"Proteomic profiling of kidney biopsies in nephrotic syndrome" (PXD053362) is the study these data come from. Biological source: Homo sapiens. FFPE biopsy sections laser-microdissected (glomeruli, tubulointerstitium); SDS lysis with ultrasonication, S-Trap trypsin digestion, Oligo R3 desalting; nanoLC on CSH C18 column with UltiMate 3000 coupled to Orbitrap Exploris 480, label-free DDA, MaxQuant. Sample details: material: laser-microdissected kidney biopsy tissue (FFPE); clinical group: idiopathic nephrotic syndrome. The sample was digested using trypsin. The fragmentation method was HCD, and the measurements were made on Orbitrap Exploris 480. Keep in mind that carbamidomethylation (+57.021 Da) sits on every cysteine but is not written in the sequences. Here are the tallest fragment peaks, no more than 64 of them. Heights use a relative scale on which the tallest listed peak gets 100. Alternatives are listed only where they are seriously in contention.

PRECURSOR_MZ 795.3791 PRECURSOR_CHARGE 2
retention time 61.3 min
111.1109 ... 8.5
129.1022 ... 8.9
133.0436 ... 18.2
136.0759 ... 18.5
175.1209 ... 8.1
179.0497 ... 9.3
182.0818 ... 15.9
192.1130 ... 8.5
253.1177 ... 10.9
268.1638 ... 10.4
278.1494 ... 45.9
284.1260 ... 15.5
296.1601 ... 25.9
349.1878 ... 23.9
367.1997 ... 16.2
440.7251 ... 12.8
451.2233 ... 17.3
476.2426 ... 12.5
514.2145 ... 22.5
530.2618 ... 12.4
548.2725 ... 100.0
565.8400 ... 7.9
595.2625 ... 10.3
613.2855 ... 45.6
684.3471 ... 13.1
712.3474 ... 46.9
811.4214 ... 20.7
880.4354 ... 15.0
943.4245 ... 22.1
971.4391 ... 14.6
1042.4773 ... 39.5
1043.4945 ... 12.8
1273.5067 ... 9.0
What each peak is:
133.0436 immonium C(cam)
136.0759 immonium Y
182.0818 y1
253.1177 y2
268.1638 b3
278.1494 int. PPT-H2O
284.1260 int. PAD
296.1601 int. PPT
367.1997 int. APPT
451.2233 y4
514.2145 int. PADTE
530.2618 y5-H2O
548.2725 y5
595.2625 b6-H2O
613.2855 b6
712.3474 b7
811.4214 b8
971.4391 b9
1042.4773 b10
Best hit: VPADTEVVCAPPTAY (prob. 0.99)
Modified residues: only the fixed ones | Chemical formula: C70H108N16O24S | Error: -0.4 ppm | Explained intensity: 75% | Protein: Triosephosphate isomerase (TPI1, P60174) | Position in protein: 34-48 | Termini: one end was not made by the enzyme | Residues whose order the peaks leave open: V1-A3, D4-E6, P12-T13